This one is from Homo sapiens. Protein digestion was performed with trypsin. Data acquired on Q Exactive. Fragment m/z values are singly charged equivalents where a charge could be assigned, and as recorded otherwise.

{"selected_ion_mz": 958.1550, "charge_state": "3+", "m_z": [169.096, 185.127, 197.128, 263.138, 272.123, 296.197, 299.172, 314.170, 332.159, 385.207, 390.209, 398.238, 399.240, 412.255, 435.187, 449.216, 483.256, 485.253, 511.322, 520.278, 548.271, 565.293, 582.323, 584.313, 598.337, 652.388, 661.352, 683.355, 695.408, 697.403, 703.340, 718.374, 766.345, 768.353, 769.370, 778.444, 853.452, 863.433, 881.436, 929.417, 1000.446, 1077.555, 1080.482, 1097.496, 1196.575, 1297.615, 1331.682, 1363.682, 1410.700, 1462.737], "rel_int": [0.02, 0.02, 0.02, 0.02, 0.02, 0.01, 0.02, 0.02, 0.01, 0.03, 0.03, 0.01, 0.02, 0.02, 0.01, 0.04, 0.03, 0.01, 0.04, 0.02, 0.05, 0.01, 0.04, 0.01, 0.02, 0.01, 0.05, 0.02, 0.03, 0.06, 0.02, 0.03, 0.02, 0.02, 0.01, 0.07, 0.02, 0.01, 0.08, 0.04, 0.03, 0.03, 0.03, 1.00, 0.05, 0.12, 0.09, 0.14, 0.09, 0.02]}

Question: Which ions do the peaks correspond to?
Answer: 169.096 int PA | 185.127 b2 | 197.128 int PV | 272.123 int AEA | 314.170 b3 | 332.159 int PAY | 385.207 b4 | 390.209 y3 | 398.238 int NAVI | 435.187 int AEAY | 483.256 int PVTNA | 520.278 a5 | 548.271 b5 | 582.323 int PVTNAV | 661.352 b6 | 718.374 b7 | 766.345 y6 | 863.433 b8-H2O | 881.436 b8 | 929.417 y7 | 1000.446 y8 | 1077.555 b10 | 1080.482 y9-NH3 | 1097.496 y9 | 1196.575 y10 | 1297.615 y11 | 1363.682 b13 | 1410.700 y12 | 1462.737 b14

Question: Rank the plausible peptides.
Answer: IAEAYLGYPVTNAVITVPAYFNDSQR
How sure: 0.99

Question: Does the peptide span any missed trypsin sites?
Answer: No.

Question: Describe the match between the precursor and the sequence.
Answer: The calculated value is m/z 958.1554, and the resulting error is -0.4 ppm.

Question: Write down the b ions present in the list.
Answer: b2, b3, b4, b5, b6, b7, b8, b10, b13 and b14.